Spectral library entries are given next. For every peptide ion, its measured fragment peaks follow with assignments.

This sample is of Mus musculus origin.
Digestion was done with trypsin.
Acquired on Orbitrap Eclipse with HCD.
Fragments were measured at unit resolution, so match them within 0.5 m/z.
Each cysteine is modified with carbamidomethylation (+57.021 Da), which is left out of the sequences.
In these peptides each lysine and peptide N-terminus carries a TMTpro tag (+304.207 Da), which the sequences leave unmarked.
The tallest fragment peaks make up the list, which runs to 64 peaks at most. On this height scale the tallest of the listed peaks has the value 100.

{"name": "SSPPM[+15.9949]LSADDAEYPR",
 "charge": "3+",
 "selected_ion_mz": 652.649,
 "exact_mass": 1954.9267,
 "mz": [245.16,255.09,256.71,272.28,274.24,274.76,278.23,279.60,288.74,302.16,323.21,337.20,342.40,378.71,392.39,401.85,410.82,418.32,433.21,434.19,435.32,445.33,451.54,454.31,455.53,461.38,467.22,478.38,479.40,480.61,502.08,504.13,508.46,510.81,518.42,522.73,564.30,572.37,576.52,603.09,620.21,631.51,635.48,636.52,637.56,707.43,728.65,750.56,756.58,768.29,820.59,821.78,845.55,865.53,866.53,933.53,936.76,1005.76,1023.62,1024.64,1118.86,1136.85,1137.61,1316.82],
 "intensity": [5,13,6,13,6,29,11,29,68,5,6,42,10,20,8,6,32,6,18,9,37,7,26,8,6,38,8,13,100,14,9,5,8,10,13,13,14,27,6,6,5,21,35,9,14,7,9,22,11,7,30,7,10,52,10,7,54,8,75,12,7,37,12,8],
 "label": ["","","","y2","","","","","","","","","","","b1","","b5(2+)","y3-NH3","y7(2+)","","y3","","","","","b2-H2O","","","b2","","b7-H2O(2+)","","","b7(2+)","","","y4","","b3","","","","y5","y5+i","","","","y6","","","b5","b5+i","","y7","y7+i","b6","","","y9","y9+i","","y10","",""]}
How sure: 99%

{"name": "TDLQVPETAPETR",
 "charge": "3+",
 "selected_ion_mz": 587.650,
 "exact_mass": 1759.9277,
 "mz": [227.15,228.12,230.16,251.56,252.20,259.23,276.25,277.24,294.89,305.18,310.20,317.88,328.19,381.63,388.35,399.11,406.33,418.38,441.96,451.14,452.49,485.30,486.36,489.42,502.40,503.42,508.40,519.46,520.40,521.40,522.42,523.68,556.30,564.73,566.44,573.50,574.51,606.44,634.51,635.67,651.63,674.52,675.67,734.65,762.07,762.71,763.89,785.44,786.52,801.41,802.18,803.53,804.53,817.49,833.76,856.73,861.74,862.62,882.55,883.65,900.62,901.74,999.66,1000.71],
 "intensity": [17,2,4,3,3,3,20,4,3,4,5,12,8,8,3,3,5,3,14,42,3,10,3,3,21,7,3,5,3,79,17,3,3,3,4,13,4,4,48,14,13,39,14,14,3,98,27,5,3,4,4,23,13,2,5,3,20,7,3,6,100,70,4,3],
 "label": ["","","","","","","y2","","","","","b3(2+)","","","y3-NH3","","b1","","y8-H2O(2+)","y8(2+)","","y4-NH3","y4-NH3+i","","y4","","","","","b2","b2+i","","","","","y5","y5+i","a3","b3","b3+i","","y6","y6+i","b11-H2O(2+) or a4","","b4","b4+i","","","","","y7","y7+i","","","","b5","b5+i","y8-H2O","","y8","y8+i","y9","y9+i"]}
How sure: 99%